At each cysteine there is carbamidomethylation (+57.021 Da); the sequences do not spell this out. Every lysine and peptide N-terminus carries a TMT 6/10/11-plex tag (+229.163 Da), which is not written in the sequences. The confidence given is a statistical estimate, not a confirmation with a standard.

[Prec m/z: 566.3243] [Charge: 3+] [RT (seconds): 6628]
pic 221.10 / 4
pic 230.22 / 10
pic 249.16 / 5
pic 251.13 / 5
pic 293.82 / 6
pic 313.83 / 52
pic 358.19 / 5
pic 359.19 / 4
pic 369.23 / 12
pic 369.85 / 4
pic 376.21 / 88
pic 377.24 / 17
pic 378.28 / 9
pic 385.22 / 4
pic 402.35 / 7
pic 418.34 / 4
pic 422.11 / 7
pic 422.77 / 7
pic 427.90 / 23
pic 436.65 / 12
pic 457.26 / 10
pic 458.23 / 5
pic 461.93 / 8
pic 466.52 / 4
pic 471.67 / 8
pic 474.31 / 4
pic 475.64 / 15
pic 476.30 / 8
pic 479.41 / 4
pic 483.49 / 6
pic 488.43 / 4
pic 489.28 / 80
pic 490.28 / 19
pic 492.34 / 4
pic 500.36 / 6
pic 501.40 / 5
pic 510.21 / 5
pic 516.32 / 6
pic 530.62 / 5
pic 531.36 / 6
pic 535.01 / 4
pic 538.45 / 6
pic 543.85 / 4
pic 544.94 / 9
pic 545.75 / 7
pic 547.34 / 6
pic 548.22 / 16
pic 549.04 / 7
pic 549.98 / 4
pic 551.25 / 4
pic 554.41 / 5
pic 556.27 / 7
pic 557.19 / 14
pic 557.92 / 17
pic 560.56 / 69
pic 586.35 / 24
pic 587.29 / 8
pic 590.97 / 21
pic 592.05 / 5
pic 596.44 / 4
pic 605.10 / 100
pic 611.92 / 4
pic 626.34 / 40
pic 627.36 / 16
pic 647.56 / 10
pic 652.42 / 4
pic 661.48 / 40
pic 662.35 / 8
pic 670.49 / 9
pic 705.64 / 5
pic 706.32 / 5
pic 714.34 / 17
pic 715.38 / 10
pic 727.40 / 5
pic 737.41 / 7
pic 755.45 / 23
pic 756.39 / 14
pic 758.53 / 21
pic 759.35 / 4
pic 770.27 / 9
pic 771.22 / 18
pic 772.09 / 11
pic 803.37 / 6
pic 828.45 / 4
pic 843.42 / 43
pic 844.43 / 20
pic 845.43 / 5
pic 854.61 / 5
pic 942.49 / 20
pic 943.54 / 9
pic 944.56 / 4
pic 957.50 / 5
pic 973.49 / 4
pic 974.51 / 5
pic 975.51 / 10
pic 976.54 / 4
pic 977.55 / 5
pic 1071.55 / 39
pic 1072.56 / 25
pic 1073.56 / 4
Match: QVEQEVEHLK [99%]
Mods: only the fixed ones
Chemical formula: C69[13C]8H127N17[15N]2O23
Monoisotopic mass: 1695.9561 Da
Precursor mass error: -3.0 ppm
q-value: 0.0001
Peak labels:
| m/z | ion |
|---|---|
| 605.10 | b8++ |
| 376.21 | y1 |
| 489.28 | y2 |
| 560.56 | parent-H2O+++ |
| 313.83 | y3++ |
| 843.42 | b5 |
| 661.48 | b9++ |
| 626.34 | y3 |
| 1071.55 | b7 |
| 1072.56 | b7 iso1 |
| 586.35 | b3 |
| 427.90 | y5++ |
| 755.45 | y4 |
| 942.49 | b6 |
| 844.43 | b5 iso1 |
| 490.28 | y2 iso1 |
| 714.34 | b4 |
| 377.24 | y1 iso1 |
| 627.36 | y3 iso1 |
| 756.39 | y4 iso1 |
| 457.26 | b2 |
| 715.38 | b4 iso1 |
| 943.54 | b6 iso1 |
| 670.49 | y9++ |
| 471.67 | b6++ |
| 587.29 | b3 iso1 |
| 556.27 | y7++ |
| 737.41 | y4-H2O |
| 358.19 | b1 |
| 854.61 | y5 |
| 492.34 | y6++ |

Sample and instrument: The specimen is from Rattus norvegicus. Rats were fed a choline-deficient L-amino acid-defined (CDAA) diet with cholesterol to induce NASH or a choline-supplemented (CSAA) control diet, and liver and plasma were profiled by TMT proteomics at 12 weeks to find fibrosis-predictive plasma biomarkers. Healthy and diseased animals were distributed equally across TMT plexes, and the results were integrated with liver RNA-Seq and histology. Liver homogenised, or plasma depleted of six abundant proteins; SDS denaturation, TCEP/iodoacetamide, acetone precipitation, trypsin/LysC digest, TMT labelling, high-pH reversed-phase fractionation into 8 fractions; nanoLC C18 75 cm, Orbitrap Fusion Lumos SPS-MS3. Protein digestion was performed with trypsin. Fragmentation was carried out by CID, with Orbitrap Fusion Lumos as the instrument. MS2 resolution: low (0.5 m/z tolerance).